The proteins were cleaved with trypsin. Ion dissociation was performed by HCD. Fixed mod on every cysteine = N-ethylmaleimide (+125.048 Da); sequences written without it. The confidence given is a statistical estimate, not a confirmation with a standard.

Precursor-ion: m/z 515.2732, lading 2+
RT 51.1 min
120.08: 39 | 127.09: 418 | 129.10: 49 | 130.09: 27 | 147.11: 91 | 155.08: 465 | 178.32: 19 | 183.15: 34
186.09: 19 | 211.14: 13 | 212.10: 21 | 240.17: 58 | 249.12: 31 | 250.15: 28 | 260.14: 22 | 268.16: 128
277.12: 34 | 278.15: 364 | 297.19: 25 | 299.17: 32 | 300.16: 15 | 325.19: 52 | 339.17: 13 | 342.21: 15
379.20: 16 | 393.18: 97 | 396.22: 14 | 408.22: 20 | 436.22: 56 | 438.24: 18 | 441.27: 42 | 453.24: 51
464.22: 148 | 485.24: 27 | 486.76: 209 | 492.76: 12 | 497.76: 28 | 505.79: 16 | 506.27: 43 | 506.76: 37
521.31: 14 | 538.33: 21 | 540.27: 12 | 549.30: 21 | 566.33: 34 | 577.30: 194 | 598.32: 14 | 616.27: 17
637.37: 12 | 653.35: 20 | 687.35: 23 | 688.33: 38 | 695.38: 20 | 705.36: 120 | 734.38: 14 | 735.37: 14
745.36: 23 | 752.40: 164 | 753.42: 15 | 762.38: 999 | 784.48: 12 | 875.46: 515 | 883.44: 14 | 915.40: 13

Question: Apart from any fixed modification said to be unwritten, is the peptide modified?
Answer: No.

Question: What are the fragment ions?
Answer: 147.11 = y1 +K, 278.15 = y2 +M, 393.18 = y3 +D, 464.22 = y4 +A, 577.30 = y5 +I, 705.36 = y6 +Q, 762.38 = y7 +G, 875.46 = y8 +L, 438.24 = y8++, 486.76 = y9++ +P, 155.08 = b2 +GP, 268.16 = b3 +L, 325.19 = b4 +G, 453.24 = b5 +Q, 566.33 = b6 +I, 637.37 = b7 +A, 752.40 = b8 +D, 883.44 = b9 +M, 129.10 = y1-H2O, 130.09 = y1-NH3, 260.14 = y2-H2O, 687.35 = y6-H2O, 688.33 = y6-NH3, 745.36 = y7-NH3, 250.15 = b3-H2O, 436.22 = b5-NH3, 549.30 = b6-NH3, 734.38 = b8-H2O, 735.37 = b8-NH3, 127.09 = a2, 240.17 = a3, 297.19 = a4, 538.33 = a6, 506.27 = precursor-H2O++, 506.76 = precursor-NH3++, 183.15 = int. PL-CO, 186.09 = int. GQ, 211.14 = int. PL, 299.17 = int. LGQ, 300.16 = int. IAD, 396.22 = int. PLGQ

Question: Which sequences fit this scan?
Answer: GPLGQIADMK, 0.99

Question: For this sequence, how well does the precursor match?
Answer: The calculated m/z equals 515.2735; accordingly, the error equals -0.6 ppm.